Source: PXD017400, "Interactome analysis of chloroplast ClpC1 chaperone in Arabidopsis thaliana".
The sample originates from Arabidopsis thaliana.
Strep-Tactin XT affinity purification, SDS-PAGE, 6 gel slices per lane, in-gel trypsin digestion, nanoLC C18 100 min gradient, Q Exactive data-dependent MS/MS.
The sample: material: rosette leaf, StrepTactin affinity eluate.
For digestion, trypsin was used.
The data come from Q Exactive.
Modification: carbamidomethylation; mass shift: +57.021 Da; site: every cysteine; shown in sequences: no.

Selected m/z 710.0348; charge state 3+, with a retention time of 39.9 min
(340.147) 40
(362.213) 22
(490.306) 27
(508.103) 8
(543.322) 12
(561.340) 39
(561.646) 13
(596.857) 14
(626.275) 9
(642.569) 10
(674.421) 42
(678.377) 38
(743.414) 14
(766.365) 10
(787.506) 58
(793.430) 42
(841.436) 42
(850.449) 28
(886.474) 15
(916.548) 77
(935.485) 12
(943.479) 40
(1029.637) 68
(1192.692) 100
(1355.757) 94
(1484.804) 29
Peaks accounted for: 490.31 [y5] | 561.34 [y6] | 674.42 [y7] | 787.51 [y8] | 916.55 [y9] | 1029.64 [y10] | 1192.69 [y11] | 596.86 [y11(2+)] | 1355.76 [y12] | 678.38 [y12(2+)] | 1484.80 [y13] | 793.43 [y14(2+)] | 850.45 [y15(2+)] | 943.48 [y17(2+)] | 543.32 [y6-H2O] | 841.44 [y15-H2O(2+)] | 340.15 [b3-H2O] | 626.28 [b6-H2O]
Putative peptide: ELDANTEYYIELLAKGTGK (prob. 99%)
PTMs: none; Elemental formula: C95H150N22O33; Matched intensity: 89%; Cleavages seen: 12 of 18; Observed mass: 2127.083 Da; Stretches of unproven order: E1-L2, D3-A4, K15-K19